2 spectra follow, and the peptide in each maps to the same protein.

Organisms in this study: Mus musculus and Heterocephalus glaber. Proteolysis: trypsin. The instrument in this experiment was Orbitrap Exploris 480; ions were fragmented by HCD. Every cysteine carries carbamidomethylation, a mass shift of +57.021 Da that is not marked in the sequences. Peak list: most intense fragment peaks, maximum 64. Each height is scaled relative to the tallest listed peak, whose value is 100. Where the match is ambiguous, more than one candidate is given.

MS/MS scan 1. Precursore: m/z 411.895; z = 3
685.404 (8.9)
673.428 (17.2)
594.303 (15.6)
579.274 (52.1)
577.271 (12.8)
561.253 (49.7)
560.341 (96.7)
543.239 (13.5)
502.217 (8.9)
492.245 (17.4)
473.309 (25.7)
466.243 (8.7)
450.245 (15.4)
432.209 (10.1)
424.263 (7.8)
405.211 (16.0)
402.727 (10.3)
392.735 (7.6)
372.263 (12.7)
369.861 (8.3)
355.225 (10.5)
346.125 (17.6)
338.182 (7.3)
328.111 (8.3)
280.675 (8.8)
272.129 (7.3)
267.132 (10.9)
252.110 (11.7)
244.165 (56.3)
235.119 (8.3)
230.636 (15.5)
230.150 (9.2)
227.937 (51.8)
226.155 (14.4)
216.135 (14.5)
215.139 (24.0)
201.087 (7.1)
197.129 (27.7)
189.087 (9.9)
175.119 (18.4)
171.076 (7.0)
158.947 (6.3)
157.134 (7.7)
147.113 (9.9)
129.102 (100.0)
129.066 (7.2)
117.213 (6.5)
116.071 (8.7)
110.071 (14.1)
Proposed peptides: {"SKDTEISTKPK": 0.99}
Fragment assignments: y1-H2O = 129.102 | y1 = 147.113 | b2 = 216.135 | y2-H2O = 226.155 | y2 = 244.165 | y5++ = 280.675 | internal-DTE = 346.125 | y3 = 372.263 | y7-H2O++ = 392.735 | b4 = 432.209 | y4 = 473.309 | b5-H2O = 543.239 | y5 = 560.341 | b5 = 561.253 | y6 = 673.428

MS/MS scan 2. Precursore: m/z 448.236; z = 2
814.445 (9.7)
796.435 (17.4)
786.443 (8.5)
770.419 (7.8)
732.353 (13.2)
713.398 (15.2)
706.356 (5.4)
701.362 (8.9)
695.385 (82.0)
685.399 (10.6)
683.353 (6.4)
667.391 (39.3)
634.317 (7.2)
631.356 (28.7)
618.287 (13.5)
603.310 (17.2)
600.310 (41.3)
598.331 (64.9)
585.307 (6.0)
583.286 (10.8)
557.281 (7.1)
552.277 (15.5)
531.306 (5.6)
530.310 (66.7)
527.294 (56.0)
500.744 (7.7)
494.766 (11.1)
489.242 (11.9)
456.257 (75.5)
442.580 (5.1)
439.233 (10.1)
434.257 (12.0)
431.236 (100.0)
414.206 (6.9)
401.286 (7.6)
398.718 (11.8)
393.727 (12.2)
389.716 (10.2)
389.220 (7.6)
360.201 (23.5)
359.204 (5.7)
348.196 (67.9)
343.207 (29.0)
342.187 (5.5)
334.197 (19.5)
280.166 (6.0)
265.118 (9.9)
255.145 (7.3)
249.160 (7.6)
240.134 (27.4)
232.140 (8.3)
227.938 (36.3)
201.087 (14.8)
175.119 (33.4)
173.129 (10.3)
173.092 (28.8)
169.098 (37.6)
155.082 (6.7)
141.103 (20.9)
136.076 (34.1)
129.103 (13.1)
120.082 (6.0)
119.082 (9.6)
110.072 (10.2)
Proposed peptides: {"AEPAAPSPR": 0.99}
Fragment assignments: a2 = 173.092 | y1 = 175.119 | b2 = 201.087 | internal-PAA = 240.134 | y2-NH3 = 255.145 | y7++ = 348.196 | y3 = 359.204 | precursor-H2O++ = 439.233 | y4 = 456.257 | y5 = 527.294 | y6 = 598.331 | y7 = 695.385

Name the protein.
Reticulon (Rtn1, A0AAX6NV47, Heterocephalus glaber).

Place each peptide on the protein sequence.
SKDTEISTKPK (224-234), AEPAAPSPR (511-519).

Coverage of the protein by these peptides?
They cover 20 of 782 residues (3%).